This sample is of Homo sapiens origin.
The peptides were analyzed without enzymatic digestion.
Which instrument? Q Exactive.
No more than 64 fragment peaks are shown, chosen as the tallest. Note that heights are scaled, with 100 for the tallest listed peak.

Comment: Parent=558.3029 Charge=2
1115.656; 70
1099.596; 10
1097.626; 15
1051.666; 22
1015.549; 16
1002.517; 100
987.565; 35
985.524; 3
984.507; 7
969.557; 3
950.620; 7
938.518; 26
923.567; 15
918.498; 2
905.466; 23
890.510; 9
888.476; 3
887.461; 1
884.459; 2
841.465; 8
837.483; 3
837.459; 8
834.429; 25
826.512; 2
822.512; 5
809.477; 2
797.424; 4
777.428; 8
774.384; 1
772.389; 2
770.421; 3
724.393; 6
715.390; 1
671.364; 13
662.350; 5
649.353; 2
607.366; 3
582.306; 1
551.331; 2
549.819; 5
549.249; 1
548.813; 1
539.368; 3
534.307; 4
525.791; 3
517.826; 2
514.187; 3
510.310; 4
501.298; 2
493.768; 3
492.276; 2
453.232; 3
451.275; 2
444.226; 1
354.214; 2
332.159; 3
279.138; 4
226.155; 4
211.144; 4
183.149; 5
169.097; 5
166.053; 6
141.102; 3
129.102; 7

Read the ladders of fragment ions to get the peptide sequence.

Since the precursor at m/z 558.3029 has charge 2+, its neutral mass is 1114.591 Da.

The y-ion series, read from the C-terminus, with a start of 19.018 (water plus a proton):
y1 166.053: +147.035 = M(+15.99)
y2 279.138: +113.085 = L/I
y4 534.307: +255.169 = a gap, perhaps R + V
y5 671.364: +137.057 = H
y6 834.429: +163.065 = Y
y7 905.466: +71.037 = A
y8 1002.517: +97.051 = P
Last y -> MH+ (whole peptide): 113.08 = L/I

b series (read from the N-terminus; start 1.007, a proton):
b2 211.144: +210.137 = a gap, perhaps L/I + P
b(n) 582.306: +371.162 = an open gap

Sequence with mass gaps: LPAYH{255.169}LM[+15.9949]. L is written for L/I.

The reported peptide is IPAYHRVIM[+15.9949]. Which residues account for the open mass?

- RV: calculated 255.170, observed 255.169
The whole peptide comes to 1114.596 Da, against 1114.591 measured.

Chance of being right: 0.99
Identified fragments: 166.053: y1; 183.149: a2; 211.144: b2; 279.138: y2; 332.159: int PAY; 453.232: y7(2+); 534.307: y4; 582.306: b5; 607.366: y5-CH4SO; 671.364: y5; 724.393: int PAYHRV; 834.429: y6; 841.465: y7-CH4SO; 905.466: y7; 938.518: y8-CH4SO; 1002.517: y8
Further peaks fit a co-eluting peptide: KPIQRTILM[+15.9949] (2+), giving 226.155: b2; 777.428: y6; 890.510: y7; 950.620: b8; 987.565: y8